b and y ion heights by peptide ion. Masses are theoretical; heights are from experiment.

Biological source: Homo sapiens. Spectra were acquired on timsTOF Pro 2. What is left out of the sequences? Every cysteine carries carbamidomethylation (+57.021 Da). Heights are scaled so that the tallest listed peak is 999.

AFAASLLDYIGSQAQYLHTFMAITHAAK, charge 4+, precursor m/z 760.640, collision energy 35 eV
289.187 | 50 "y3" / 426.246 | 361 "y4" / 527.294 | 672 "y5" /
614.319 | 866 "y11++" / 640.378 | 500 "y6" / 674.387 | 488 "b7" /
752.392 | 377 "y13++" / 789.414 | 560 "b8" / 816.422 | 339 "y14++" /
851.940 | 366 "y15++" / 959.486 | 599 "y17++" / 987.996 | 999 "y18++" /
989.524 | 350 "y9" / 1026.015 | 494 "b19++" / 1044.538 | 833 "y19++" /
1065.562 | 100 "b10" / 1090.571 | 488 "y10" / 1126.070 | 477 "y20++" /
1183.583 | 644 "y21++" / 1227.630 | 266 "y11"

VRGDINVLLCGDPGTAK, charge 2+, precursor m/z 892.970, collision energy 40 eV
473.272 | 999 "y5" / 645.320 | 185 "y7" / 655.352 | 782 "b6" /
754.421 | 465 "b7" / 805.351 | 401 "y8" / 867.505 | 477 "b8" /
918.435 | 407 "y9" / 1244.630 | 248 "y12" / 1312.668 | 789 "b12"

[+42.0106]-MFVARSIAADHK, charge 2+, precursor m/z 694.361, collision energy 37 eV
284.172 | 820 "y2" / 321.127 | 763 "b2" / 399.199 | 755 "y3" /
420.195 | 845 "b3" / 541.273 | 634 "y5" / 647.333 | 999 "b5" /
847.449 | 495 "b7" / 918.487 | 585 "b8" / 968.527 | 707 "y9" /
989.524 | 439 "b9" / 1067.596 | 495 "y10" / 1104.551 | 975 "b10" /
1241.609 | 406 "b11"

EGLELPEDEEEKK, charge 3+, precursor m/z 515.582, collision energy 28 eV
275.208 | 286 "y2" / 300.155 | 213 "b3" / 404.250 | 309 "y3" /
429.198 | 267 "b4" / 502.233 | 999 "y8++" / 533.293 | 270 "y4" /
558.775 | 652 "y9++" / 623.296 | 302 "y10++" / 639.335 | 175 "b6" /
662.336 | 337 "y5" / 679.838 | 449 "y11++" / 768.377 | 296 "b7" /
777.362 | 519 "y6" / 906.405 | 270 "y7" / 1003.458 | 623 "y8"

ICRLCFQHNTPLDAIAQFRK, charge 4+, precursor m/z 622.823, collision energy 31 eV
325.193 | 793 "y5++" / 417.253 | 809 "y7++" / 430.223 | 452 "b3" /
450.282 | 569 "y3" / 489.736 | 809 "b7++" / 531.309 | 190 "y9++" /
543.307 | 407 "b4" / 558.266 | 798 "b8++" / 578.341 | 469 "y4" /
579.835 | 664 "y10++" / 615.287 | 692 "b9++" / 630.359 | 642 "y11++" /
649.378 | 999 "y5" / 665.811 | 804 "b10++" / 687.380 | 569 "y12++" /
703.338 | 524 "b5" / 755.910 | 904 "y13++" / 762.462 | 318 "y6" /
770.879 | 547 "b12++" / 828.393 | 720 "b13++" / 833.499 | 246 "y7" /
850.406 | 435 "b6" / 863.911 | 524 "b14++" / 920.453 | 586 "b15++" /
978.465 | 229 "b7" / 1061.610 | 279 "y9" / 1115.524 | 301 "b8"

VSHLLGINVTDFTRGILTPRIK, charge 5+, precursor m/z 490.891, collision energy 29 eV
324.167 | 524 "b3" / 364.245 | 371 "y6++" / 437.251 | 331 "b4" /
513.351 | 992 "y4" / 527.348 | 494 "y9++" / 550.335 | 287 "b5" /
575.317 | 384 "b11++" / 577.872 | 882 "y10++" / 607.356 | 865 "b6" /
614.398 | 274 "y5" / 651.406 | 591 "y11++" / 708.920 | 999 "y12++" /
720.440 | 124 "b7" / 727.482 | 87 "y6" / 759.444 | 952 "y13++" /
808.978 | 174 "y14++" / 834.483 | 234 "b8" / 840.567 | 404 "y7" /
862.478 | 177 "b16++" / 897.588 | 144 "y8"

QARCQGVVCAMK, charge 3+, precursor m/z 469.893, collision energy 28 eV
278.153 | 505 "y2" / 304.648 | 738 "y5++" / 349.190 | 454 "y3" /
509.221 | 601 "y4" / 516.235 | 517 "b4" / 608.289 | 732 "y5" /
640.307 | 999 "y11++" / 701.315 | 380 "b6" / 707.358 | 676 "y6" /
764.379 | 301 "y7" / 800.383 | 335 "b7"

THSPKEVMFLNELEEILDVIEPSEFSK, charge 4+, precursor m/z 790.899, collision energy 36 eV
239.114 | 617 "b2" / 326.146 | 590 "b3" / 347.674 | 972 "y6++" /
381.213 | 704 "y3" / 551.294 | 637 "b5" / 642.824 | 623 "b11++" /
694.341 | 711 "y6" / 707.345 | 838 "b12++" / 763.887 | 999 "b13++" /
779.405 | 557 "b7" / 823.383 | 872 "y7" / 828.409 | 825 "b14++" /
892.930 | 603 "b15++" / 910.445 | 396 "b8" / 936.467 | 959 "y8" /
949.472 | 670 "b16++" / 1006.014 | 952 "b17++" / 1035.536 | 449 "y9" /
1052.538 | 925 "y18++" / 1057.514 | 241 "b9" / 1063.527 | 738 "b18++" /
1113.062 | 744 "b19++" / 1150.563 | 416 "y10" / 1170.598 | 603 "b10" /
1263.647 | 335 "y11" / 1284.641 | 436 "b11" / 1634.816 | 161 "y14"

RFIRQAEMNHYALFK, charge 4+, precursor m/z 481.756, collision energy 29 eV
417.261 | 475 "b3" / 451.254 | 999 "b7++" / 516.774 | 693 "b8++" /
573.795 | 537 "b9++" / 641.366 | 337 "y5" / 642.325 | 762 "b10++" /
772.458 | 487 "b6" / 815.917 | 743 "b13++"

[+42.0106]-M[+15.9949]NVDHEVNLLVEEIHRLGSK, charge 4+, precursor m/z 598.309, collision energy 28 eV
304.096 | 154 "b2" / 349.209 | 113 "y6++" / 392.650 | 100 "b6++" /
403.165 | 239 "b3" / 404.250 | 151 "y4" / 405.751 | 256 "y7++" /
470.272 | 159 "y8++" / 499.206 | 197 "b8++" / 518.192 | 151 "b4" /
534.793 | 556 "y9++" / 555.748 | 16 "b9++" / 560.352 | 261 "y5" /
584.328 | 999 "y10++" / 640.870 | 229 "y11++" / 655.250 | 180 "b5" /
697.410 | 409 "y6" / 697.412 | 381 "y12++" / 754.433 | 351 "y13++" /
784.293 | 177 "b6" / 803.967 | 137 "y14++" / 810.494 | 204 "y7" /
868.489 | 152 "y15++" / 883.361 | 298 "b7" / 939.537 | 100 "y8" /
994.532 | 90 "y17++" / 997.404 | 203 "b8" / 1068.580 | 156 "y9" /
1110.488 | 327 "b9" / 1167.648 | 128 "y10" / 1280.732 | 54 "y11"

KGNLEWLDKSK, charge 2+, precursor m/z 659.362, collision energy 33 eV
234.145 | 999 "y2" / 300.167 | 605 "b3" / 362.240 | 431 "y3" /
413.251 | 401 "b4" / 477.267 | 795 "y4" / 542.293 | 711 "b5" /
590.351 | 386 "y5" / 728.373 | 719 "b6" / 776.430 | 689 "y6" /
841.457 | 620 "b7" / 905.473 | 477 "y7" / 956.484 | 530 "b8" /
1018.557 | 575 "y8" / 1084.579 | 348 "b9" / 1132.600 | 401 "y9" /
1171.611 | 416 "b10" / 1189.621 | 386 "y10"

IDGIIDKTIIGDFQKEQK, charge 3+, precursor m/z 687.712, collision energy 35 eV
202.611 | 28 "y3++" / 229.118 | 557 "b2" / 286.140 | 365 "b3" /
399.224 | 504 "b4" / 404.214 | 300 "y3" / 404.222 | 380 "y6++" /
461.735 | 136 "y7++" / 490.246 | 294 "y8++" / 512.308 | 294 "b5" /
532.309 | 269 "y4" / 546.788 | 275 "y9++" / 570.337 | 272 "b11++" /
627.335 | 179 "b6" / 653.854 | 350 "y11++" / 660.367 | 167 "y5" /
717.901 | 999 "y12++" / 755.430 | 350 "b7" / 775.415 | 325 "y13++" /
807.436 | 254 "y6" / 829.462 | 148 "b15++" / 831.957 | 470 "y14++" /
856.477 | 263 "b8" / 888.499 | 445 "y15++" / 917.009 | 254 "y16++" /
922.463 | 235 "y7" / 969.562 | 266 "b9" / 974.523 | 776 "y17++" /
979.484 | 445 "y8" / 1082.646 | 216 "b10" / 1092.568 | 418 "y9" /
1205.652 | 176 "y10" / 1434.795 | 145 "y12" / 1549.822 | 235 "y13"

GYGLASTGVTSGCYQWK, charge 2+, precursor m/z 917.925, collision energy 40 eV
391.198 | 519 "b4" / 462.235 | 448 "b5" / 624.314 | 999 "y4" /
806.404 | 755 "b9" / 841.366 | 197 "y6" / 907.452 | 173 "b10" /
928.398 | 653 "y7" / 994.484 | 338 "b11" / 1029.446 | 566 "y8" /
1211.536 | 409 "b13" / 1373.615 | 307 "y12" / 1444.653 | 566 "y13"